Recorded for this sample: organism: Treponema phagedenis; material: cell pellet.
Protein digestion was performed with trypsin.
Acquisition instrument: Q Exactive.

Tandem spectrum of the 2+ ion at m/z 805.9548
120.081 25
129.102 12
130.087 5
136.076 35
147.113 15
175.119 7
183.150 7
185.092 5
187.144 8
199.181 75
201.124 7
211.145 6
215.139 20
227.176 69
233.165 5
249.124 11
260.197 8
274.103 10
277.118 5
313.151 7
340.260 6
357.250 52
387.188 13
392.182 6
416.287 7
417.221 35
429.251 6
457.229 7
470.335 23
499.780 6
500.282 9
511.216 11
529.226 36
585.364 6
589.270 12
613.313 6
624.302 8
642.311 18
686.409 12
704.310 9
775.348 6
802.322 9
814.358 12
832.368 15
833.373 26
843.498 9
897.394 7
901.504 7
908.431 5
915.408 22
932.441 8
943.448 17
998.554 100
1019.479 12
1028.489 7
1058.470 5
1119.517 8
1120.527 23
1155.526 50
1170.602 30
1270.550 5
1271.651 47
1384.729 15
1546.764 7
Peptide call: LIITGDPSQTDIPLK
Match confidence: 0.99
Modified residues: none
Elemental formula: C72H123N17O24
Neutral mass: 1609.895 Da
Order taken from the database: G5-D6, S8-Q9
Labelled peaks: 147.11 y1 | 260.20 y2 | 357.25 y3 | 470.34 y4 | 585.36 y5 | 686.41 y6 | 901.50 y8 | 998.55 y9 | 499.78 y9(2+) | 1170.60 y11 | 1271.65 y12 | 1384.73 y13 | 227.18 b2 | 340.26 b3 | 129.10 y1-H2O | 130.09 y1-NH3 | 199.18 a2 | 183.15 internal IP-CO | 185.09 internal PS | 187.14 internal IT-CO | 211.15 internal IP | 215.14 internal IT | 274.10 internal TGD | 313.15 internal PSQ | 387.19 internal ITGD | 529.23 internal PSQTD | 642.31 internal PSQTDI
Likely co-fragmented peptide: AASLDPDC(cam)GLYQFR, charge 2, m/z 806.88; its peaks: 175.12 y1 | 613.31 y4 | 943.45 y7 | 1058.47 y8 | 1155.53 y9 | 1270.55 y10